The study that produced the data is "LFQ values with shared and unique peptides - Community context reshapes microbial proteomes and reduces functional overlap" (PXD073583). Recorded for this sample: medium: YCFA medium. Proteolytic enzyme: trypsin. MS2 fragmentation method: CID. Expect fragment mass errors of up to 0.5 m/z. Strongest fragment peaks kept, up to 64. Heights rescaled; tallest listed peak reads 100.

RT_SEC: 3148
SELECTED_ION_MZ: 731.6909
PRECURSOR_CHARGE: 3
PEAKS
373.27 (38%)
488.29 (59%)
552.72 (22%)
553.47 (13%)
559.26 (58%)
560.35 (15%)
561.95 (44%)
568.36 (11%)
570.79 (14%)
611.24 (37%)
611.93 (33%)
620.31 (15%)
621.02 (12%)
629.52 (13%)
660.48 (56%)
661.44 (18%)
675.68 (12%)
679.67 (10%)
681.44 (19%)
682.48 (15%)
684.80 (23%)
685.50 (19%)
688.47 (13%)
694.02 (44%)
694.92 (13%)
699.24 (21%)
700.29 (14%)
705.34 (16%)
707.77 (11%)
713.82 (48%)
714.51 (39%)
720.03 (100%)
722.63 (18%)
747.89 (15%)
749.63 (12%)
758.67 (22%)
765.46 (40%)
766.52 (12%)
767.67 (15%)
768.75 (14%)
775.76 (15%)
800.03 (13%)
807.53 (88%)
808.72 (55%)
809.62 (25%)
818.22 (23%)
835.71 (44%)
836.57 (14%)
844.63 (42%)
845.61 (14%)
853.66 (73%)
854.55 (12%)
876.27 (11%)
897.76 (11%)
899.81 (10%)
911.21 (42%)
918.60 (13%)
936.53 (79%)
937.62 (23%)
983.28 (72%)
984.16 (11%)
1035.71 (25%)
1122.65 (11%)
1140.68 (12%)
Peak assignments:
ion	m/z
y(3)+	373.27
y(4)+	488.29
y(5)+	559.26
y(6)+	660.48
y(7)+	807.53
y(8)+	936.53
y(9)+	1035.71
y(13)++	747.89
y(16)++	897.76
y(18)++	983.28
b(7)+	699.24
b(12)++	629.52
b(13)++	694.02
b(14)++	767.67
b(15)++	818.22
b(16)++	853.66
b(17)++	911.21
y(8)-H2O+	918.60
b(6)-H2O+	568.36
b(7)-H2O+	681.44
b(14)-H2O++	758.67
y(5)+ isotope	560.35
y(6)+ isotope	661.44
y(7)+ isotope	808.72
y(8)+ isotope	937.62
Suggested sequence: EVGNDAIKETTVEFTADPEK
Match confidence: 99%
Calculated monoisotopic mass: 2192.0485 Da
Precursor error: +1.1 ppm
Explained intensity: 52%
Backbone bonds with an ion: 10 of 19
Organism: Butyrivibrio fibrisolvens
Precursor neutral mass: 2192.051 Da
Residues the ladder does not order: E1-V2, G3-N4, D5-I7, K8-T11, P18-K20